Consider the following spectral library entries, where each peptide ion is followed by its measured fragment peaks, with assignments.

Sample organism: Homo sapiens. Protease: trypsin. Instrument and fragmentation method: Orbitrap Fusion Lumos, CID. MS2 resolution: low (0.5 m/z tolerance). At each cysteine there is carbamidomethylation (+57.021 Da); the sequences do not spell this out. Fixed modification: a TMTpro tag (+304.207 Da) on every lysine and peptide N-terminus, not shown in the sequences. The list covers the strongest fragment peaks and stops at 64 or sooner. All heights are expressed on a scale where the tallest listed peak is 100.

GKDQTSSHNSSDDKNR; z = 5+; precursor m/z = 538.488
361.25;10 "y3^2"
361.87;3
374.34;5
380.33;2
397.50;8
403.33;3
418.86;21 "y4^2"
455.41;26 "b3^2"
459.67;14 "y9^3"
463.62;3
468.54;2
474.63;12
478.03;8
482.49;5
484.07;16
484.80;6
485.46;9
488.91;6
503.74;6
512.14;4
512.79;3
516.46;23
517.82;5
519.27;8 "b4^2"
519.88;4
520.54;4
522.02;19
523.20;5
526.35;5
527.03;3
527.73;7
529.56;8
530.50;3
531.47;33
551.09;3
560.79;2
563.39;18 "y7^2"
569.68;3
588.30;11
594.05;6
596.69;3
600.47;3
604.34;4
611.38;7
612.34;6
613.39;10 "b6^2"
615.65;3
618.40;17
620.48;37 "y8^2"
624.78;7
629.23;15
629.88;15
632.61;4
633.88;100
635.99;3
640.45;5
641.31;3
648.00;10
651.08;3
656.95;30 "b7^2 or b13^3"
688.99;11 "y9^2"
732.23;6
733.04;4
776.18;5
Confidence: 99%